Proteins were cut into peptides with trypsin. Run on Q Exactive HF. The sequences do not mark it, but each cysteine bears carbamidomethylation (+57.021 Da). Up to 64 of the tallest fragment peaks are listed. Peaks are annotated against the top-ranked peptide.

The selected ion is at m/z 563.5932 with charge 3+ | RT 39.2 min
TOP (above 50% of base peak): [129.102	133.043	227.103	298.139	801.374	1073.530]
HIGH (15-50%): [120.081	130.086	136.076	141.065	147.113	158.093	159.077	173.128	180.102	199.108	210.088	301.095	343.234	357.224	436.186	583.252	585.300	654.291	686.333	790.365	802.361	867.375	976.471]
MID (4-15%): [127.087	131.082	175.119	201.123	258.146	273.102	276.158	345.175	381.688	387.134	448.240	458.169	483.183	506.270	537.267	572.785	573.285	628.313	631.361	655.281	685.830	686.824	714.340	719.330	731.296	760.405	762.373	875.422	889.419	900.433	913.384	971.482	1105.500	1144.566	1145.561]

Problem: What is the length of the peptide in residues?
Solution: It contains 15 residues.

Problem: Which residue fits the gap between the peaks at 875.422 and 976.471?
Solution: The observed gap, 101.049, agrees with the residue mass of threonine (T), 101.048.

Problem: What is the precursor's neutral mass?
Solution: M = (m/z − 1.00728) × 3 = 1687.758 Da.

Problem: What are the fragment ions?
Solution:
133.043 → immonium C(cam)
129.102 → y1-18
1073.530 → y9
298.139 → internal-PEA
147.113 → y1
301.095 → b3-18
130.086 → y1-17
141.065 → b2-18
343.234 → y3
686.333 → y12^2 iso1
976.471 → y8
159.077 → b2
387.134 → internal-CPE
131.082 → a2
1145.561 → y10 iso1
1144.566 → y10
685.830 → y12^2
458.169 → internal-CPEA
573.285 → y10^2 iso1
537.267 → y9^2
760.405 → y6
631.361 → y5
875.422 → y7
572.785 → y10^2

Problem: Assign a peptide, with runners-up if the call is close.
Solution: {"GTCPEAPTDECKPVK": 0.99}

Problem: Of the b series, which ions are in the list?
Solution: b2.